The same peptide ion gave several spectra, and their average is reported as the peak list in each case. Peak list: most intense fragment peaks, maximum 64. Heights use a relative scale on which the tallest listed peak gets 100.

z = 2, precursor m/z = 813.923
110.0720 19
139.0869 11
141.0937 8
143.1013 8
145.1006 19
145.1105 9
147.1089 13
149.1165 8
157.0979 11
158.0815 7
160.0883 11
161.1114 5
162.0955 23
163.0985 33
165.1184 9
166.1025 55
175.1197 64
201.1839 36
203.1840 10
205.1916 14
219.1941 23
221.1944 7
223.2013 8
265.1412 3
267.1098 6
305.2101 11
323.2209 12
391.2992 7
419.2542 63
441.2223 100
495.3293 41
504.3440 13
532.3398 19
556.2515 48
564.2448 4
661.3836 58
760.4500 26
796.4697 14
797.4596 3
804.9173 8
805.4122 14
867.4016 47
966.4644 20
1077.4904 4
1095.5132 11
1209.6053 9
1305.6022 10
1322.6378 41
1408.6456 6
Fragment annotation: 175.1197 = y1; 441.2223 = y3; 556.2515 = y4; 867.4016 = y7; 966.4644 = y8; 1095.5132 = y9; 419.2542 = b1; 532.3398 = b2; 661.3836 = b3; 760.4500 = b4; 1077.4904 = y9-H2O; 504.3440 = a2; 804.9173 = parent-H2O(2+); 805.4122 = parent-NH3(2+); 267.1098 = int(HE); 564.2448 = int(PVDDH); 110.0720 = imm. H; 305.2101 = tag ion
Possible sequences:
* [iTRAQ8plex]-NLEVPVDDHER - 0.99
PTMs: an iTRAQ 8-plex tag on the N-terminus | Theoretical neutral mass: 1625.8316 Da | Source protein: Phosphate acetyltransferase (pta, P0A9M8) | Order taken from the database: P5-D7, H9-E10

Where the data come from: Organism: Escherichia coli. Fragmented by HCD.